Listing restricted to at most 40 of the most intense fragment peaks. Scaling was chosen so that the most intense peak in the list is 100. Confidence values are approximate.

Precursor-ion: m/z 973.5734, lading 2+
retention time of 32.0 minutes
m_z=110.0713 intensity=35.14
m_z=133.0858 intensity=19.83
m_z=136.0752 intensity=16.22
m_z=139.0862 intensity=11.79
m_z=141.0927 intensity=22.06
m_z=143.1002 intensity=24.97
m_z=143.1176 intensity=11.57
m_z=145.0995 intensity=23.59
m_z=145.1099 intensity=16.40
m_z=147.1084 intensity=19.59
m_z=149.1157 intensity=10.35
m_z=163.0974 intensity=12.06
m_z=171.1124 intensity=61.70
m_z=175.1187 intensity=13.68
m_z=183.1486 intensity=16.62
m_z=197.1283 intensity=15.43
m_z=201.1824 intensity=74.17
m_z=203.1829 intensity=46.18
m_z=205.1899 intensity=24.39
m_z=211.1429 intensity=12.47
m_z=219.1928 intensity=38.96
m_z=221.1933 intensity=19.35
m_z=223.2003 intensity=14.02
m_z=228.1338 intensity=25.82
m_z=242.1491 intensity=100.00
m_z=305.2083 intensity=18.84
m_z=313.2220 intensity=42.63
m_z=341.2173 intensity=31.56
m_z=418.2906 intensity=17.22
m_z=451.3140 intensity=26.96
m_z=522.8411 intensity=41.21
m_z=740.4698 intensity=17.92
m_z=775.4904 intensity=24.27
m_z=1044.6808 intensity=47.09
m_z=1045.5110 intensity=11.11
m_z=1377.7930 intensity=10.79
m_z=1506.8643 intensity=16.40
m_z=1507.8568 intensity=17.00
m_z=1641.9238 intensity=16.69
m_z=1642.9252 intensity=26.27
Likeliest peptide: LGAVVEAFDIRPQVK[+304.2054] - 99%
Elemental formula: C82[13C]7H148N23[15N]O24
Calculated mass: 1945.1304 Da
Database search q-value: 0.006
From protein: proton-translocating NAD(P)(+) transhydrogenase (MAE_61960, B0JKG4)
Protein positions: 189-203
Protein's organism: Microcystis aeruginosa
Annotation:
m_z=110.0713 intensity=35.14 ion=?
m_z=133.0858 intensity=19.83 ion=?
m_z=136.0752 intensity=16.22 ion=?
m_z=139.0862 intensity=11.79 ion=?
m_z=141.0927 intensity=22.06 ion=?
m_z=143.1002 intensity=24.97 ion=?
m_z=143.1176 intensity=11.57 ion=a2
m_z=145.0995 intensity=23.59 ion=?
m_z=145.1099 intensity=16.40 ion=?
m_z=147.1084 intensity=19.59 ion=?
m_z=149.1157 intensity=10.35 ion=?
m_z=163.0974 intensity=12.06 ion=?
m_z=171.1124 intensity=61.70 ion=b2
m_z=175.1187 intensity=13.68 ion=?
m_z=183.1486 intensity=16.62 ion=?
m_z=197.1283 intensity=15.43 ion=?
m_z=201.1824 intensity=74.17 ion=?
m_z=203.1829 intensity=46.18 ion=?
m_z=205.1899 intensity=24.39 ion=?
m_z=211.1429 intensity=12.47 ion=?
m_z=219.1928 intensity=38.96 ion=?
m_z=221.1933 intensity=19.35 ion=?
m_z=223.2003 intensity=14.02 ion=?
m_z=228.1338 intensity=25.82 ion=int(GAV)
m_z=242.1491 intensity=100.00 ion=b3
m_z=305.2083 intensity=18.84 ion=?
m_z=313.2220 intensity=42.63 ion=a4
m_z=341.2173 intensity=31.56 ion=b4
m_z=418.2906 intensity=17.22 ion=?
m_z=451.3140 intensity=26.96 ion=y1
m_z=522.8411 intensity=41.21 ion=?
m_z=740.4698 intensity=17.92 ion=?
m_z=775.4904 intensity=24.27 ion=y4
m_z=1044.6808 intensity=47.09 ion=y6
m_z=1045.5110 intensity=11.11 ion=?
m_z=1377.7930 intensity=10.79 ion=y9
m_z=1506.8643 intensity=16.40 ion=y10
m_z=1507.8568 intensity=17.00 ion=y10 iso1
m_z=1641.9238 intensity=16.69 ion=?
m_z=1642.9252 intensity=26.27 ion=?

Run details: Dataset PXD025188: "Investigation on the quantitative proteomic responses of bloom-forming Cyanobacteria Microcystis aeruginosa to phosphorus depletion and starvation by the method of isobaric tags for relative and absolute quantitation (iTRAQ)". The sample was taken from Microcystis aeruginosa. The study asks how phosphorus limitation changes the proteome of the bloom-forming cyanobacterium Microcystis aeruginosa FACHB-905 and its microcystin production. Cultures were grown for 7 days at 5.4, 0.054 or 0 mg/L phosphorus, and biological replicates were combined in one 8-plex iTRAQ experiment. The runs are the 15 SCX fractions of that single labelled mixture. Conditions of this sample: strain: FACHB-905; material: cells; medium: BG-11 with varied phosphorus; time: 7 days; mixed conditions: phosphorus 5.4 mg/L (2 replicates), 0.054 mg/L (3 replicates), 0 mg/L (3 replicates); fraction: SCX fraction 10. The peptides come from proteins digested with trypsin. For these measurements the instrument was Q Exactive HF and fragmentation was done by HCD.